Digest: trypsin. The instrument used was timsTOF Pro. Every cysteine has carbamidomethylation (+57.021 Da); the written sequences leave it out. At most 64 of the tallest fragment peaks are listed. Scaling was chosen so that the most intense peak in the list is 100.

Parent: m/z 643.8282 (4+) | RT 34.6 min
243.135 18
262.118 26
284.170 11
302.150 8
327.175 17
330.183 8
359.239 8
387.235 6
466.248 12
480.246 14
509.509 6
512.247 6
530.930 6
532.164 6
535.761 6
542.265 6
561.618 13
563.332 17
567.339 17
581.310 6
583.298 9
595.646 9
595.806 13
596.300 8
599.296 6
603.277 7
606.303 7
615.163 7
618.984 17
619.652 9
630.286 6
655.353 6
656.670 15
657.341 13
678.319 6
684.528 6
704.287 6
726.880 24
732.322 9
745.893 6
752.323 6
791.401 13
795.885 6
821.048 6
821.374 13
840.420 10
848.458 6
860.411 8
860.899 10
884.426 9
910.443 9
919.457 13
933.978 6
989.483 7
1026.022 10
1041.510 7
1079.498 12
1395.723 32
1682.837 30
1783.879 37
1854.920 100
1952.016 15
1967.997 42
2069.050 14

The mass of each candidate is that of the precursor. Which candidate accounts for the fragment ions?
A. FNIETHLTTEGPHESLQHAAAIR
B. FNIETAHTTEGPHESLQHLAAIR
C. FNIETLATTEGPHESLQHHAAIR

Which one? C, FNIETLATTEGPHESLQHHAAIR. b and y ions with a match: 5 for A, 5 for B and 16 for C.

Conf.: 99%
Assignments: 243.135 = IE internal; 262.118 = b2; 284.170 = y5(2+); 359.239 = y3; 561.618 = y15(3+); 567.339 = y5; 581.310 = y10(2+); 618.984 = y17(3+); 656.670 = y18(3+); 726.880 = y13(2+); 791.401 = y14(2+); 919.457 = y17-NH3(2+); 1026.022 = y19-H2O(2+); 1395.723 = y12; 1682.837 = y15; 1783.879 = y16; 1854.920 = y17; 1967.997 = y18; 2069.050 = y19